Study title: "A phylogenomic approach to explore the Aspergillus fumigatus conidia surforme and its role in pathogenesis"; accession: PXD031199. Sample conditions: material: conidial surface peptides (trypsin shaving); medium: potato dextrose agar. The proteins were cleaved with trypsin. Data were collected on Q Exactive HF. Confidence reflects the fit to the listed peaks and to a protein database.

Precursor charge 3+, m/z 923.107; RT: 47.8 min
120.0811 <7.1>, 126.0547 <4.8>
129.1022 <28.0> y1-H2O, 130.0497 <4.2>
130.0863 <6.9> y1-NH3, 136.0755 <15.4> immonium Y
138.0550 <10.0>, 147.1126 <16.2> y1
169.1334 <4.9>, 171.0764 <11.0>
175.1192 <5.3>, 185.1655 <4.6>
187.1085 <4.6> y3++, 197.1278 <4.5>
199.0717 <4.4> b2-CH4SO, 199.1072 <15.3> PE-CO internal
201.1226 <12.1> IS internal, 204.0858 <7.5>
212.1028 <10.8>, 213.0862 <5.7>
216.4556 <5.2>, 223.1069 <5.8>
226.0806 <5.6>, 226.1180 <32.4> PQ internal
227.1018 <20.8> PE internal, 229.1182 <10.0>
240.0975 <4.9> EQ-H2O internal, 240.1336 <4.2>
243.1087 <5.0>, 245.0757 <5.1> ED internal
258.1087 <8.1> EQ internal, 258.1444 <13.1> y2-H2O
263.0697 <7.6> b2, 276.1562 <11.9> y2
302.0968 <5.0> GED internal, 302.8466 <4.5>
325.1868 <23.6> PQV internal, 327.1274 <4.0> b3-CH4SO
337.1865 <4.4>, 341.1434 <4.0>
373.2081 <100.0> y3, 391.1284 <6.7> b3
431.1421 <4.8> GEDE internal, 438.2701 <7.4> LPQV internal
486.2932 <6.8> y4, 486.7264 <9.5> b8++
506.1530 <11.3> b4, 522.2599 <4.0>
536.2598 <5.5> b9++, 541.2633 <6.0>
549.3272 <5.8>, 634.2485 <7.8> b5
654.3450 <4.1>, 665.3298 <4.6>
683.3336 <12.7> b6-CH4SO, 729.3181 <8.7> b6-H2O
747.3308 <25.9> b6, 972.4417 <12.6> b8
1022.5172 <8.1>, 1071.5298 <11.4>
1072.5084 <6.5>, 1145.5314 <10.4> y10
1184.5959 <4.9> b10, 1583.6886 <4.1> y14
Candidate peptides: {"M(ox)DQDKLPQVISTSYGEDEQTIPEK": "99%"}
Modifications: oxidation on M1
Elemental formula: C117H187N29O46S
Monoisotopic mass: 2766.2906 Da
Matched intensity: 73%
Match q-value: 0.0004
Observed mass: 2766.299 Da
Stretches of unproven order: M1-D2, P7-Q8, S11-Y14, G15-T20